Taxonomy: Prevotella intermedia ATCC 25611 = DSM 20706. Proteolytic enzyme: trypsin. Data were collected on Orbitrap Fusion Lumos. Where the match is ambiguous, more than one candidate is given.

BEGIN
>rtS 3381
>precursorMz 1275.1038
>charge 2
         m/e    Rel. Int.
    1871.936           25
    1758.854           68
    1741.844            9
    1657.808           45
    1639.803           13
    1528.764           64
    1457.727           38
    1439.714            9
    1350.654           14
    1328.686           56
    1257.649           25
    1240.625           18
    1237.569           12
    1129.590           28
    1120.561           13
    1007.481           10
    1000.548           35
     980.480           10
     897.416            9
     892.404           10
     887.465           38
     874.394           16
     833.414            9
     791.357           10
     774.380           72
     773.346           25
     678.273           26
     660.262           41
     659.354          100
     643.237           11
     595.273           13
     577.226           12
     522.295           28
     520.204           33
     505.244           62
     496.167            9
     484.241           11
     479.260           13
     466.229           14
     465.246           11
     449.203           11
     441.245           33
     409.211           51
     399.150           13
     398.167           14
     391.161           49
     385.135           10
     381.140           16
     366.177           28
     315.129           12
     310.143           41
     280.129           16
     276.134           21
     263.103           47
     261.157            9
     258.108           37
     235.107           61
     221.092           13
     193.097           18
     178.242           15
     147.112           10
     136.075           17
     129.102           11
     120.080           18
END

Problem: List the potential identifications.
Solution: DFQEGTLTEAEAQELIDHIVM(diox)K [90%]

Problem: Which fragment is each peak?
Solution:
- imm. F, 120.08
- y1-H2O+, 129.10
- y1+, 147.11
- a2+, 235.11
- internal QE, 258.11
- b2+, 263.10
- internal FQ, 276.13
- y2+, 310.14
- internal QEG, 315.13
- internal IDH, 366.18
- b3+, 391.16
- y3+, 409.21
- internal DHIV, 465.25
- internal LIDH, 479.26
- b4+, 520.20
- y4+, 522.30
- b5+, 577.23
- y5+, 659.35
- b6-H2O+, 660.26
- b6+, 678.27
- b7-H2O+, 773.35
- y6+, 774.38
- b7+, 791.36
- b8-H2O+, 874.39
- y7+, 887.47
- b8+, 892.40
- y8+, 1000.55
- y9+, 1129.59
- y10-NH3+, 1240.63
- y10+, 1257.65
- y11+, 1328.69
- y12-H2O+, 1439.71
- y12+, 1457.73
- y13+, 1528.76
- y14-H2O+, 1639.80
- y14+, 1657.81
- y15-NH3+, 1741.84
- y15+, 1758.85
- y16+, 1871.94

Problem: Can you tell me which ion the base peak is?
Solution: Peak at m/z 659.354, assigned y5+: the last 5 residues (HIVMK), charge 1+.

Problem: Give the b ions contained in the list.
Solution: b2, b3, b4, b5, b6, b7 and b8.